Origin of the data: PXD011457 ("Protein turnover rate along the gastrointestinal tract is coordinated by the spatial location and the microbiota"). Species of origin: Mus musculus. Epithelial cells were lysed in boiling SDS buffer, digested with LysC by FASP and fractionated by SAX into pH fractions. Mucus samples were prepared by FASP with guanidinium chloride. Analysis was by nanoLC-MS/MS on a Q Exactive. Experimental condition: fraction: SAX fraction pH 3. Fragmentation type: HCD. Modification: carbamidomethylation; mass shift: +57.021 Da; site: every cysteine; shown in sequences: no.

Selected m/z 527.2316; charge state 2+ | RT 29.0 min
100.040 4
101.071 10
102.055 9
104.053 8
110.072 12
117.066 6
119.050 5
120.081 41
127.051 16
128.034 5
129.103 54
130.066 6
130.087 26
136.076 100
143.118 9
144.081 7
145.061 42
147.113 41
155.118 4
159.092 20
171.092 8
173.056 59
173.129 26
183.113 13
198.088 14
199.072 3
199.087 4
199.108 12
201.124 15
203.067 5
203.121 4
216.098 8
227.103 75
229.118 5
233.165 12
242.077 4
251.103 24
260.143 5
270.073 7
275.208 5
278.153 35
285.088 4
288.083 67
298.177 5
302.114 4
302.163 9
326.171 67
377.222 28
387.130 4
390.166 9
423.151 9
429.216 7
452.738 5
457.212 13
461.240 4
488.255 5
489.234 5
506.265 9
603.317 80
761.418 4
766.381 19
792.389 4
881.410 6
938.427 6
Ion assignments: 102.055 (imm(E)) | 104.053 (imm(M)) | 129.103 (y1-H2O) | 130.087 (y1-NH3) | 136.076 (imm(Y)) | 145.061 (a2) | 147.113 (y1) | 173.056 (b2) | 199.108 (internal-PE-CO) | 201.124 (internal-EV-CO) | 227.103 (internal-PE) | 229.118 (internal-EV) | 260.143 (y2-H2O) | 270.073 (b3-H2O) | 278.153 (y2) | 288.083 (b3) | 302.163 (y5++) | 326.171 (internal-PEV) | 377.222 (y3) | 390.166 (internal-YPE) | 457.212 (internal-PEVM) | 488.255 (y4-H2O) | 489.234 (y4-NH3) | 506.265 (y4) | 603.317 (y5) | 766.381 (y6) | 881.410 (y7) | 938.427 (y8)
Peptide matches:
- N[+0.9840]GDYPEVMK: 0.99
Mods: deamidation on N1
Formula: C45H68N10O17S
Monoisotopic mass: 1052.4485 Da
Cleavages seen: 8 of 8
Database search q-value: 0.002
Protein: Lactase/phlorizin hydrolase (Lct, F8VPT3)
Observed mass: 1052.449 Da
Residues the ladder does not order: none